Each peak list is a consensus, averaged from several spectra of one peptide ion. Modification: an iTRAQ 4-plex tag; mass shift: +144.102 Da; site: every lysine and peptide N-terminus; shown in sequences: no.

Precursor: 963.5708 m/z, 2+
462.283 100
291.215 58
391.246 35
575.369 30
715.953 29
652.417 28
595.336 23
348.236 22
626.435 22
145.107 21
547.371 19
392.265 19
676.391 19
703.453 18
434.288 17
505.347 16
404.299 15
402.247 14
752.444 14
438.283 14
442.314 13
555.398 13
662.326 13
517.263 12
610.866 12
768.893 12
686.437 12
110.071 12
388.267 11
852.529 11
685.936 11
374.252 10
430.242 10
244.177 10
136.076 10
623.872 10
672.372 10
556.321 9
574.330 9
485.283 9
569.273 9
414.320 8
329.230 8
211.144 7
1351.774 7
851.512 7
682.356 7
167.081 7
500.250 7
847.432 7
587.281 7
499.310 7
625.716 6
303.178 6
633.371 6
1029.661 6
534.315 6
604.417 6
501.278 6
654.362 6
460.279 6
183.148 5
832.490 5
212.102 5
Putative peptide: VFAIPPSFASIFLTK - high
Molecular formula: C90[13C]6H148N18[15N]2O21
Order not shown by the fragments: P5-A9, S10-I11
Peaks accounted for: 291.215: y1 +K | 392.265: y2 +T | 505.347: y3 +L | 652.417: y4 +F | 852.529: y6 +SI | 1351.774: y11 | 676.391: y11(2+) | 244.177: b1 +V | 391.246: b2 +F | 462.283: b3 +A | 575.369: b4 +I | 374.252: y2-18 | 434.288: a3 | 547.371: a4 | 500.250: int. PPSFA | 587.281: int. PPSFAS | 145.107: whole tag

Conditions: In terms of species, the sample is from Plasmodium falciparum. How were the ions fragmented? By HCD.